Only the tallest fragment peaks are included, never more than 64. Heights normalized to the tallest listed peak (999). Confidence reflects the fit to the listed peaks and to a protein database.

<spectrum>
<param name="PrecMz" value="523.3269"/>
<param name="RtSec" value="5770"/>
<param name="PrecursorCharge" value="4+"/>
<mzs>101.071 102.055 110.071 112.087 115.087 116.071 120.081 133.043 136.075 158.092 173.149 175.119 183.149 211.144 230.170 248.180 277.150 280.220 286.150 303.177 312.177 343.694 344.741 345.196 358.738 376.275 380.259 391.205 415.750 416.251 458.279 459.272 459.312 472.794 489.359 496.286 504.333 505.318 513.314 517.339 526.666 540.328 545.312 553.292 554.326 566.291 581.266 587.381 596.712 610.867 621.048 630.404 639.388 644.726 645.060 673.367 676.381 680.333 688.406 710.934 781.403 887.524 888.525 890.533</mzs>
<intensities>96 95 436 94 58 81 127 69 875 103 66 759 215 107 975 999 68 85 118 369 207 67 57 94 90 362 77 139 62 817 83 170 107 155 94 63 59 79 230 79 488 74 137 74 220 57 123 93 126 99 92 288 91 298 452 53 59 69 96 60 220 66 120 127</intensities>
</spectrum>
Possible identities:
1) [TMT6plex]-K[TMT6plex]EDLYLK[TMT6plex]PIQR	confident
Modified residues: a TMT 6/10/11-plex tag on the N-terminus, a TMT 6/10/11-plex tag on K1 and a TMT 6/10/11-plex tag on K7; Formula: C88[13C]12H167N20[15N]3O24; Precursor error: -4.0 ppm; Intensity explained: 51%; Cleavages seen: 8 of 10; From protein: Elongation factor 2 (Eef2, P58252); Residues: 439-449; Measured neutral mass: 2089.278 Da; Order not shown by the fragments: K1-E2, P8-I9
Peak assignments:
tag ion	230.170
immonium Y	136.075
b3++	416.251
y1	175.119
b7+++	526.666
y2	303.177
y8++	630.404
y4	513.314
b5++	554.326
internal PI-CO	183.149
b4++	472.794
b9+++	596.712
y2-NH3	286.150
internal PI	211.144
y1-NH3	158.092
b6++	610.867
immonium Q	101.071
immonium E	102.055
immonium R-NH3	112.087
b2++	358.738
y4-NH3	496.286

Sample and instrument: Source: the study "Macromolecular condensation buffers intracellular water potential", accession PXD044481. The material is from Mus musculus. Sample details: material: primary lung fibroblasts; tmt channels: control, hypoosmotic, hyperosmotic, low temperature, high temperature (duplicates) mixed in one run. The digestion used trypsin. Acquisition details: instrument Q Exactive, fragmentation HCD.